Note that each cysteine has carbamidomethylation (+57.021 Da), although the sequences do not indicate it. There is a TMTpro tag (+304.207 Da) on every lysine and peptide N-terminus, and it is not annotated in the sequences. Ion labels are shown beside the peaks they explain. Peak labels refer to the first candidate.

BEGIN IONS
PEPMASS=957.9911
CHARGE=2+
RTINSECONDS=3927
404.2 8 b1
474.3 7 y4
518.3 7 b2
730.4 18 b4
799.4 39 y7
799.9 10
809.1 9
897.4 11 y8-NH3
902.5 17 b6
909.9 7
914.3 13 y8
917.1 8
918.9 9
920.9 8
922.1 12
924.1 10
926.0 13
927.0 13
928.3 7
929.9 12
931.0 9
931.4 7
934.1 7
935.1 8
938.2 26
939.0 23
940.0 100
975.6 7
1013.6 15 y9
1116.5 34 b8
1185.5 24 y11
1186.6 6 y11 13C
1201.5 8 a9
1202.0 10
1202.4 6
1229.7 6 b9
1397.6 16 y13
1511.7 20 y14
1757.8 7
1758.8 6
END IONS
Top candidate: VNPDGDVDLPDEAVR
Assignment confidence: near certain
Also possible: -
Mods: only the fixed ones
Elemental formula: C75[13C]7H132N20[15N]2O30
Monoisotopic mass: 1913.9655 Da
Backbone bonds with an ion: 8 of 14
Protein match: NAD-dependent protein deacetylase (cobB, A0A291QMQ3)
Protein's organism: Streptomyces formicae
Precursor neutral mass: 1913.968 Da
Residues the ladder does not order: P3-D4, G5-D6, P10-D11, E12-R15

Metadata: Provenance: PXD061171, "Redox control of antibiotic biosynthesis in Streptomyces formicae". The sample originates from Streptomyces formicae. Sample conditions: material: whole-cell biomass; medium: SFM agar; time: 5 days growth. enzyme=trypsin. Fragmentation: CID; instrument: Orbitrap Eclipse. Fragment tolerance: 0.5 m/z.